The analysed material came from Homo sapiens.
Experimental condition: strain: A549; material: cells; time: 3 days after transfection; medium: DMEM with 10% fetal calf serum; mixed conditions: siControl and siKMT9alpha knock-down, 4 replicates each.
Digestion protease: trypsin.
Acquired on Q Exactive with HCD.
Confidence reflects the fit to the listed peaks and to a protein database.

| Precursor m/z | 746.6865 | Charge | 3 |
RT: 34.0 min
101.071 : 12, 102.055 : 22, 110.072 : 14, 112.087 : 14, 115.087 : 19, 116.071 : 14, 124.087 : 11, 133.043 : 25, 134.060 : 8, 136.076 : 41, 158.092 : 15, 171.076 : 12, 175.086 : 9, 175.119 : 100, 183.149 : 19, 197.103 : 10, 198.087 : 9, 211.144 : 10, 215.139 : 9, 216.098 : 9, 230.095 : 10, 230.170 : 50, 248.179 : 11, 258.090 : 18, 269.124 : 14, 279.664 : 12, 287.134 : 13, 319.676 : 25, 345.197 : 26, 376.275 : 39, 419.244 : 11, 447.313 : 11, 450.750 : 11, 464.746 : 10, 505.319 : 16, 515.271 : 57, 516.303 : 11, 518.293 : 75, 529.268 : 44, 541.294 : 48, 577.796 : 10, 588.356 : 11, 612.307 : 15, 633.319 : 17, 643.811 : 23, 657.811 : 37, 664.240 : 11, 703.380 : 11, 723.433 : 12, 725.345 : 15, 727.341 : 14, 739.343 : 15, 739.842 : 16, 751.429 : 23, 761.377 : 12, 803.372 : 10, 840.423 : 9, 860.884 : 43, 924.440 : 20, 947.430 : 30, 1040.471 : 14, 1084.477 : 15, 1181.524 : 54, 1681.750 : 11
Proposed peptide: (+229.16)-DGRPLC(+57.02)EPC(+57.02)YQDTLER [very strong, 99%]
Formula: C90[13C]4H149N26[15N]O32S2
Explained intensity: 68%
Cleavages seen: 10 of 15
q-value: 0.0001
Organism: Homo sapiens
Order taken from the database: G2-R3, P4-C6, T13-E15
Fragment ions:
ion	m/z
y1	175.119
y4	518.293
y9	1181.524
whole tag	230.170
b3-NH3	541.294
b7++	529.268
b12++	860.884
Imm-Y	136.076
b9++	657.811
y15++	947.430
b1	345.197
b4-NH3++	319.676
Imm-C(cam)	133.043
b5-NH3	751.429
Imm-E	102.055
y7	924.440
int. PL-CO	183.149
int. PC(+57.02)	258.090
y5	633.319
b10++ M+1	739.842
b10++	739.343
y8	1084.477
y1-NH3	158.092
Imm-R-NH3	112.087
y2-NH3	287.134
b3++	279.664
y6	761.377
Imm-Q	101.071
int. PC(+57.02)YQD	664.240
b11++	803.372
b8++	577.796
int. PC(+57.02)-CO	230.095
b6++	464.746
int. PL	211.144
int. TL	215.139